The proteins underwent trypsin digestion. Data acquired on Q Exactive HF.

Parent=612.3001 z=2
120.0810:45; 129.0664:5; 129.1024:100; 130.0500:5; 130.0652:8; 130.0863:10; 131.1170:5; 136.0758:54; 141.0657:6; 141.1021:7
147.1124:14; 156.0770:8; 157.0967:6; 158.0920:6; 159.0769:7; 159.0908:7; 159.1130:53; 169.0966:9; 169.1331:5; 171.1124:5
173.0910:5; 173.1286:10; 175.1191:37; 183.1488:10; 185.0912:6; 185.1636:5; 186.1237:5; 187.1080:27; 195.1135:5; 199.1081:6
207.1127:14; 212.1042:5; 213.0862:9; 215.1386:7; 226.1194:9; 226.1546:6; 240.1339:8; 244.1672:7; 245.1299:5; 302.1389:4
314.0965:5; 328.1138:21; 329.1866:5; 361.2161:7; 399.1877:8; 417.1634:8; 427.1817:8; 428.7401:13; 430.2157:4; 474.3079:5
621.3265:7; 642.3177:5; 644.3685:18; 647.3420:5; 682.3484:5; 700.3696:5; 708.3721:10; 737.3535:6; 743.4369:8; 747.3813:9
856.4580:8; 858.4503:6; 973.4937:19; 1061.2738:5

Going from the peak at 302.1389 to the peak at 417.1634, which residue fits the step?
Taking the difference yields 115.0245, in agreement with aspartate (D), residue mass 115.0269.

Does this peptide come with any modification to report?
Yes. Modification(s): oxidation on M7.

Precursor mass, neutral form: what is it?
1222.586 Da = 2 × (m/z − 1.00728).

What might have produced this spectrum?
SVDDVSM(ox)LVSR (prob. 0.99)

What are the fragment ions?
a2 159.11, y1 175.12, b2 187.11, y9-CH4SO 973.49, y6 708.37, b2-H2O 169.10, y7-CH4SO 743.44, b4 417.16, y5 621.33, y3 361.22, y1-NH3 158.09, y4 474.31, b3 302.14

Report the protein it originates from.
Transcription factor RfeF, putative (NFIA_105850, A1CWU5, Neosartorya fischeri), residues 371 to 381.

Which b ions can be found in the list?
b2, b3 and b4.

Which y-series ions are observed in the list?
y1, y3, y4, y5 and y6.

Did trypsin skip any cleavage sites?
No, none.